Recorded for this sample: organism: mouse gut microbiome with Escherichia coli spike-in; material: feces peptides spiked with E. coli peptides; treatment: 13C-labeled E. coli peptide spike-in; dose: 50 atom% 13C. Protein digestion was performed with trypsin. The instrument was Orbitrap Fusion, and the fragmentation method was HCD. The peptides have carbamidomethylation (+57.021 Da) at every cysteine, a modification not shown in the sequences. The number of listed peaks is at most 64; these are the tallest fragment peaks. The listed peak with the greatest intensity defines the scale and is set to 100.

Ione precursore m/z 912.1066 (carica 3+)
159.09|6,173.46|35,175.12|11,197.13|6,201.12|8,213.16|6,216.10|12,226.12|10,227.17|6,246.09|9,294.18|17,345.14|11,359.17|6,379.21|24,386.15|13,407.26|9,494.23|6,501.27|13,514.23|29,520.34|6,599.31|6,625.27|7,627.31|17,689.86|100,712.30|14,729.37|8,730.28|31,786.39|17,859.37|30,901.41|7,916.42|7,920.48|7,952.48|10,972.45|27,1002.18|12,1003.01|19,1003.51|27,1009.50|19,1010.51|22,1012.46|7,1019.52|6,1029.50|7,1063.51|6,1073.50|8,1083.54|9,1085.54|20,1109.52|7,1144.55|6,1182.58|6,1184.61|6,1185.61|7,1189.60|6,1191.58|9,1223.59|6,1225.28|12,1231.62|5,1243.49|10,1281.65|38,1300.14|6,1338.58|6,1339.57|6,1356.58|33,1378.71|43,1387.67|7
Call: SQEPQCPPGFDLPPVILFSMDGFR - 99%
PTMs: only the fixed ones | Matched intensity: 66% | Backbone bonds with an ion: 15 of 23 | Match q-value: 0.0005 | Specificity: one end was not made by the enzyme | Residues whose order the peaks leave open: S1-Q2, P4-C6, P7-D11, G22-F23
Interpreted peaks:
175.12 → y1
379.21 → y3
494.23 → y4
625.27 → y5
712.30 → y6
859.37 → y7
972.45 → y8
1085.54 → y9
1184.61 → y10
1281.65 → y11
1378.71 → y12
689.86 → y12(2+)
1003.01 → y18(2+)
216.10 → b2
345.14 → b3
730.28 → b6
1243.49 → b11
1356.58 → b12
1338.58 → b12-H2O
197.13 → internal PV
213.16 → internal VI
226.12 → internal PQ
227.17 → internal IL
294.18 → internal PPV
386.15 → internal PQC
407.26 → internal LPPV
514.23 → internal PPGFD
520.34 → internal PPVIL
627.31 → internal PPGFDL
1003.51 → y18(2+) 13C
1185.61 → y10 13C